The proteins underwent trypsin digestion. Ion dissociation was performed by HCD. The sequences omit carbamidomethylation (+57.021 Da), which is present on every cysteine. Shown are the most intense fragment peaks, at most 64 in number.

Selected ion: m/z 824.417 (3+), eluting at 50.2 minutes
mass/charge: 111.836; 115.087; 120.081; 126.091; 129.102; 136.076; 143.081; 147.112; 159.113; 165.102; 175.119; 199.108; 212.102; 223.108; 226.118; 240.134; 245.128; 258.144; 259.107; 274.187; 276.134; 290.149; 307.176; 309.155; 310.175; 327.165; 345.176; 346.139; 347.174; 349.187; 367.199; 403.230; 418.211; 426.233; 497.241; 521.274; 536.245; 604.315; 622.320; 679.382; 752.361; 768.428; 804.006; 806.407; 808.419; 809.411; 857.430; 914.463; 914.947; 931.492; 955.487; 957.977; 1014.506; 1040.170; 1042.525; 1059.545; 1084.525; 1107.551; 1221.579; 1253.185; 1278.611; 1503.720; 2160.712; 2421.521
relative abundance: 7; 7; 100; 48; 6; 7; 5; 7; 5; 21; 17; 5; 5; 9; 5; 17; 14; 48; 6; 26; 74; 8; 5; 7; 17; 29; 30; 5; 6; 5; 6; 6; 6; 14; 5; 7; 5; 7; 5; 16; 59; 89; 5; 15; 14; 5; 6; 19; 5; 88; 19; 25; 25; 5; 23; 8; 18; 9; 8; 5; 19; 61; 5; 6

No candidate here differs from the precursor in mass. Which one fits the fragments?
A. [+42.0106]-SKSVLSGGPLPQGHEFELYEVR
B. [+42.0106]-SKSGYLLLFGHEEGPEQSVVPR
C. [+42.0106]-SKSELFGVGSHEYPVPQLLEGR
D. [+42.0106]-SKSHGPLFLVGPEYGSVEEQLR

Candidate A. Compare the matched b and y ions: 18 for A, 6 for B, 4 for C and 5 for D.

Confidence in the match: 85%
Interpreted peaks: 120.081 [F immonium] | 1503.720 [y12] | 752.361 [y12++] | 258.144 [b2] | 345.176 [b3] | 327.165 [b3-H2O] | 274.187 [y2] | 957.977 [y17++] | 1014.506 [y18++] | 1278.611 [y10] | 955.487 [y7] | 914.463 [y16++] | 1084.525 [y8] | 175.119 [y1] | 240.134 [b2-H2O] | 679.382 [y5] | 808.419 [y6] | 426.233 [b4-H2O] | 1107.551 [y20++] | 1221.579 [y9] | 136.076 [Y immonium] | 857.430 [y14++] | 403.230 [y3] | 212.102 [internal GGP] | 226.118 [internal PQ]